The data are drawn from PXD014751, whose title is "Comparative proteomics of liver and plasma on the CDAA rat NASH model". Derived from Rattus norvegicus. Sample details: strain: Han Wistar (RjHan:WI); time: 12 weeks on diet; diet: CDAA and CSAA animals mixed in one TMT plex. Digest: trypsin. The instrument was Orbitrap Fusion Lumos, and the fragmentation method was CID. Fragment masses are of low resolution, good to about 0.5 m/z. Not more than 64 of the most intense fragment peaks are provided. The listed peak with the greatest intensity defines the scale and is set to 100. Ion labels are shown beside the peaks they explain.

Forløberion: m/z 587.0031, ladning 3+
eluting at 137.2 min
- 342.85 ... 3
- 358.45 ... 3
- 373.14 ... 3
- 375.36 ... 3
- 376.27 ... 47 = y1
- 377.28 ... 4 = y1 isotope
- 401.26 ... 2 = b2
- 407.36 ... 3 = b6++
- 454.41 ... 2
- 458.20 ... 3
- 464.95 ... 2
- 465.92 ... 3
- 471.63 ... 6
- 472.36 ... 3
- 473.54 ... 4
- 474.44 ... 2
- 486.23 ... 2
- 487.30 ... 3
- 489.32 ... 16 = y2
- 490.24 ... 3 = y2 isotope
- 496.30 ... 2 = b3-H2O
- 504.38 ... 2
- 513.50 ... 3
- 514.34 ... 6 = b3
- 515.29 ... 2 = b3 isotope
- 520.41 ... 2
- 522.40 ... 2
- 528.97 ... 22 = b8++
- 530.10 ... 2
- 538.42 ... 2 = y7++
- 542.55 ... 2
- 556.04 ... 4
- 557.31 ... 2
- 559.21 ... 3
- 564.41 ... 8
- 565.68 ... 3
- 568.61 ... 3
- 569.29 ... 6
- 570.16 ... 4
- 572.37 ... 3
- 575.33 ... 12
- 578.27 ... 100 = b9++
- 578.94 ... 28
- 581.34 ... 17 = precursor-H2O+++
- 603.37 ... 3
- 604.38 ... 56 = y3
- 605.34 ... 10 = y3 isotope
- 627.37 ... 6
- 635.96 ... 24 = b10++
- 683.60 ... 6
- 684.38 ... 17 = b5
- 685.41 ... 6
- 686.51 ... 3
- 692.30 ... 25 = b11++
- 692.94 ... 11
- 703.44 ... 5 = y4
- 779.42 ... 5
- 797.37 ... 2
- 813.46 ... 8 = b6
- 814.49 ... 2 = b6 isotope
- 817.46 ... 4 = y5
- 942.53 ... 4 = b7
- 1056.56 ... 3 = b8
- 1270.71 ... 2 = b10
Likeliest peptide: (+229.16)-GNIAVEENVDLK(+229.16)
Est. probability: 99%
Monoisotopic mass: 1757.9929 Da
Mass error: -3.1 ppm
Matched intensity: 69%
Bonds covered: 9 of 11
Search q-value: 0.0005
Source protein: Dolichyl-diphosphooligosaccharide--protein glycosyltransferase subunit 1 (Rpn1, P07153)
Protein positions: 238-249
Species: Rattus norvegicus